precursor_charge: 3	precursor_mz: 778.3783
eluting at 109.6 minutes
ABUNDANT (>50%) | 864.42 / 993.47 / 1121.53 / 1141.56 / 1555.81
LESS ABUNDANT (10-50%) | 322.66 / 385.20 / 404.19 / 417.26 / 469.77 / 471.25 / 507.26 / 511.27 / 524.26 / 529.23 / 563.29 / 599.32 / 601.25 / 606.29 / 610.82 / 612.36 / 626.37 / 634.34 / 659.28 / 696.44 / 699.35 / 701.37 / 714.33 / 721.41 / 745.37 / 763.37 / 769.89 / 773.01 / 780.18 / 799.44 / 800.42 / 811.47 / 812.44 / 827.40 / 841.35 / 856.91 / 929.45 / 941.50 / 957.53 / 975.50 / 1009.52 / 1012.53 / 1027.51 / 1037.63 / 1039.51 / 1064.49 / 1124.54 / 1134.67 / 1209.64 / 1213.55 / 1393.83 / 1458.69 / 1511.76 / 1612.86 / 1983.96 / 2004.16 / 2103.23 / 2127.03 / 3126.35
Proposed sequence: VSLQALEAEAEAGAETEAM[Oxidation]LQR
How sure: high, 99%
Modified residues: oxidation on M19
Calculated monoisotopic mass: 2332.1217 Da
Explained intensity: 37%
Backbone bonds with an ion: 12 of 21
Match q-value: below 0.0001
Taxon: Homo sapiens
Peak annotations: y7 (864.42), y10 (1121.53), y8 (993.47), b11 (1141.56), y4 (563.29), b10 (1012.53), b8 (812.44), y6 (763.37), y5 (634.34), b9 (941.50), y7-CH4SO (800.42), b11-NH3 (1124.54), y6-H2O (745.37), y9 (1064.49), b6 (612.36)

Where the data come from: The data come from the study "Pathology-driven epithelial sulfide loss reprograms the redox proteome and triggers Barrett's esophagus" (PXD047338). Source species: Homo sapiens. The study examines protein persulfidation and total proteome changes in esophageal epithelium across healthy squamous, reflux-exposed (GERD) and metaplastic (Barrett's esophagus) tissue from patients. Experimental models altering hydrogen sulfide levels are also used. The sample: material: esophageal biopsy. The protein sample was treated with trypsin for digestion. Mass spectrometer used: timsTOF Pro 2.